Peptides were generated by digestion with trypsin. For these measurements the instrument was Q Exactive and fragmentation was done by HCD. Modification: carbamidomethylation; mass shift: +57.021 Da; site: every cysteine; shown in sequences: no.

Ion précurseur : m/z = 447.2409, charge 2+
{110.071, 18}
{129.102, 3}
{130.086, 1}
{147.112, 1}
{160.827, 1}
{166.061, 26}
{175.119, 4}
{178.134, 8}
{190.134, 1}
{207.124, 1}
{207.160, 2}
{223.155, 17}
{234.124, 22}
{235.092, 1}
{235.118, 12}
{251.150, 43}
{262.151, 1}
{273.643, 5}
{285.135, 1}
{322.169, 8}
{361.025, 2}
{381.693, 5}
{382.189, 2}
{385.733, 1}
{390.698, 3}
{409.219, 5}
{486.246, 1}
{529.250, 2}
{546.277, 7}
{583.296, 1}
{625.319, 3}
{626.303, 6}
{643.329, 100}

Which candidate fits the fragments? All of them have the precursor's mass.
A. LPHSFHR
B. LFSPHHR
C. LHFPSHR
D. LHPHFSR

LHPHFSR, choice D.

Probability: 99%
Labelled peaks:
ion	m/z
immonium H	110.071
y1	175.119
HP-CO internal	207.124
a2	223.155
HP internal	235.118
b2	251.150
y2	262.151
y4^2	273.643
HF internal	285.135
y5^2	322.169
y6-H2O^2	381.693
y6-NH3^2	382.189
y6^2	390.698
y3	409.219
y4-NH3	529.250
y4	546.277
y5-H2O	625.319
y5-NH3	626.303
y5	643.329